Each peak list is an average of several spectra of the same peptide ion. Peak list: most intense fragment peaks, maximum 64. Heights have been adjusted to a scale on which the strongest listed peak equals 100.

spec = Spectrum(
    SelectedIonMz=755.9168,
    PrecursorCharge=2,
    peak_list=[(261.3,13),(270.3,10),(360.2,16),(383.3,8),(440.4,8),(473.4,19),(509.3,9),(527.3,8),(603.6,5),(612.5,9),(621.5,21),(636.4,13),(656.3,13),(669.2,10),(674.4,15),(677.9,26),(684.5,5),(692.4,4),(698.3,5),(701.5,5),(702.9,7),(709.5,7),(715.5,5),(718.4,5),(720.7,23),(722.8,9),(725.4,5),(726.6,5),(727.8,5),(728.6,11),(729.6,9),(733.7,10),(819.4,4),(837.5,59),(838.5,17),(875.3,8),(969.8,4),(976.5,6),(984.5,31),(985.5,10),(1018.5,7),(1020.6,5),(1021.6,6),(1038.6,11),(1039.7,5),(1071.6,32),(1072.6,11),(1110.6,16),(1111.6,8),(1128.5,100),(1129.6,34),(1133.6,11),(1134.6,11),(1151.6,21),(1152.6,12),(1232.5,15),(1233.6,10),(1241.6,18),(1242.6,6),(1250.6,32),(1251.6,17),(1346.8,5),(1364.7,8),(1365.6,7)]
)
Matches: {"GVLLGSFSNYLVNK": "99%"}
Calculated monoisotopic mass: 1509.8191 Da | Intensity explained: 78% | Bond coverage: 11 of 13 | Taxon: Schizosaccharomyces pombe | Residues whose order the peaks leave open: G1-V2, S8-N9
Fragment ions: y2 at 261.3 | y3 at 360.2 | y4 at 473.4 | y5 at 636.4 | y7 at 837.5 | y8 at 984.5 | y9 at 1071.6 | y10 at 1128.5 | y11 at 1241.6 | y11^2+ at 621.5 | y12^2+ at 677.9 | b3 at 270.3 | b4 at 383.3 | b5 at 440.4 | b6 at 527.3 | b7 at 674.4 | b10 at 1038.6 | b11 at 1151.6 | b12 at 1250.6 | b13 at 1364.7 | y7-H2O at 819.4 | y10-H2O at 1110.6 | y11-H2O^2+ at 612.5 | y13-H2O^2+ at 718.4 | b6-H2O at 509.3 | b7-H2O at 656.3 | b10-H2O at 1020.6 | b10-NH3 at 1021.6 | b11-H2O at 1133.6 | b11-NH3 at 1134.6 | b13-H2O at 1346.8 | y7 13C at 838.5 | y8 13C at 985.5 | b10 13C at 1039.7 | y9 13C at 1072.6 | y10 13C at 1129.6 | b11 13C at 1152.6 | y11 13C at 1242.6 | b12 13C at 1251.6 | b13 13C at 1365.6

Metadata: The sample derives from Schizosaccharomyces pombe. Fragmentation used: CID. Fragments were measured at unit resolution, so match them within 0.5 m/z.